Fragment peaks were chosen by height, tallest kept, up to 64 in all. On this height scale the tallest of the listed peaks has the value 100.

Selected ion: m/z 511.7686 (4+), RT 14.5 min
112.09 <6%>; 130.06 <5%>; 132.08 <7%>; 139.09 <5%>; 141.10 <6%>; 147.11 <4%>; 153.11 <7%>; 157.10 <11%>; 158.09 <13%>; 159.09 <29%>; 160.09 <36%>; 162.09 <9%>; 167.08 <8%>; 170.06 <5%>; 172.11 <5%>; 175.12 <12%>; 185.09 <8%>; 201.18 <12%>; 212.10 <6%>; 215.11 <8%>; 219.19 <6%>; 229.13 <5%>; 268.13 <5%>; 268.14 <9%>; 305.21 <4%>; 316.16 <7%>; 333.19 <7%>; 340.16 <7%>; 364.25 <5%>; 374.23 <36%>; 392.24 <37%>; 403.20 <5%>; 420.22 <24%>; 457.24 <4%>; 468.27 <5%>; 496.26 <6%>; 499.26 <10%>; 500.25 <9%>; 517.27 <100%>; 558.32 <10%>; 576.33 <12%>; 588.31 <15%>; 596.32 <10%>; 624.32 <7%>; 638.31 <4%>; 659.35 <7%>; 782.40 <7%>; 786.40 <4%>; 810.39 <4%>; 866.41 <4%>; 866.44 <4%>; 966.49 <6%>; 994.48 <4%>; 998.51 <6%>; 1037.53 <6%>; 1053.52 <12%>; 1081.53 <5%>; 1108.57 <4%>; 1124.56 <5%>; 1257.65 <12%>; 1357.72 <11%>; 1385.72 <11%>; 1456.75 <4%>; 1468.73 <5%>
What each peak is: imm. R-NH3 at 112.09, internal PS-CO at 157.10, y1-NH3+ at 158.09, imm. W at 159.09, internal PS-H2O at 167.08, y1+ at 175.12, internal PS at 185.09, internal PN at 212.10, y2-NH3+ at 215.11, tag ion at 305.21, y3-NH3+ at 316.16, y3+ at 333.19, internal PNQ at 340.16, a1+ at 364.25, b1+ at 392.24, y4-NH3+ at 403.20, y4+ at 420.22, internal QRPN at 496.26, y5-H2O+ at 499.26, y5-NH3+ at 500.25, y5+ at 517.27, b3-H2O+ at 558.32, b3+ at 576.33, y6+ at 588.31, y7+ at 659.35, y10+ at 998.51, b8+ at 1257.65, a9+ at 1357.72, b9+ at 1385.72, b10+ at 1456.75, y13+ at 1468.73
Best match: (+304.21)-SPSWQRPNQAAPSTGR [99%]
Monoisotopic mass: 2043.0553 Da; Precursor error: -4.9 ppm; Share of listed intensity explained: 61%; Cleavages seen: 10 of 15; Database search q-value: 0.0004; Protein: PDZ and LIM domain protein 5 (Pdlim5, Q8CI51); Protein positions: 359-374; Species: Mus musculus

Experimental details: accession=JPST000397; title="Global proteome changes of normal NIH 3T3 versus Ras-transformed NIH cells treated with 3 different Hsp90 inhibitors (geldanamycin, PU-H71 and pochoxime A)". The sample was obtained from Mus musculus. Proteins were digested with trypsin. Tandem mass spectra were obtained on TripleTOF 5600.